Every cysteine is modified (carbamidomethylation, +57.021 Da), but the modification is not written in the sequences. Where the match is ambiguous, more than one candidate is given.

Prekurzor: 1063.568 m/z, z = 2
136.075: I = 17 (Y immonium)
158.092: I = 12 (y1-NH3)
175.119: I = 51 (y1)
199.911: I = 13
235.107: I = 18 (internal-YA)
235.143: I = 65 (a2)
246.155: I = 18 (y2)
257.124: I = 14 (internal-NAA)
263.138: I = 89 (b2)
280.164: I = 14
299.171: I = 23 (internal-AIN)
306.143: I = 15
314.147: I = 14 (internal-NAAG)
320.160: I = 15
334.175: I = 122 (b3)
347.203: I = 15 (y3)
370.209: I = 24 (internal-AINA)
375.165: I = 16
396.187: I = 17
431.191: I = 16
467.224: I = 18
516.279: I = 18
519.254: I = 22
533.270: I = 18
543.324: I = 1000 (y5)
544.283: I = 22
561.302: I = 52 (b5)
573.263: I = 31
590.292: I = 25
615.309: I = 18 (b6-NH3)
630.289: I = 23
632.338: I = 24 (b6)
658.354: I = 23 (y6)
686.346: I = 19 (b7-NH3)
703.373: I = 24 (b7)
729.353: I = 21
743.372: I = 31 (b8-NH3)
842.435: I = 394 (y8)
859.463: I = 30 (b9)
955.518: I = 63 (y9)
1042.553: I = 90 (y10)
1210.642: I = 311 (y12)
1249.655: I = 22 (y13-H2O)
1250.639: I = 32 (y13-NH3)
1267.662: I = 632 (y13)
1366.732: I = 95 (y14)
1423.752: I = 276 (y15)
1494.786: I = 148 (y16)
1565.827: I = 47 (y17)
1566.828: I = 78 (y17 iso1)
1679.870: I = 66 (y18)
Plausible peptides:
1. VYAINAAGVGPASLPSDPVTAR, near certain, 99%
Bond coverage: 17 of 21 | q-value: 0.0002 | Source protein: Titin (Ttn, A2ASS6) | Protein positions: 18184-18205 | Species: Mus musculus | Order not shown by the fragments: V1-Y2, P11-A12, P15-S16, P18-V19

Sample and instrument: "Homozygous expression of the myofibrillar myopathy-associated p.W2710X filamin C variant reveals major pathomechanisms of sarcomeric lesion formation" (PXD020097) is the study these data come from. The sample was prepared from Mus musculus. Sample conditions: material: soleus muscle fiber sarcoplasm, laser-microdissected; extract: tryptic digest. Digestion was done with trypsin. What were the spectra measured on? Q Exactive.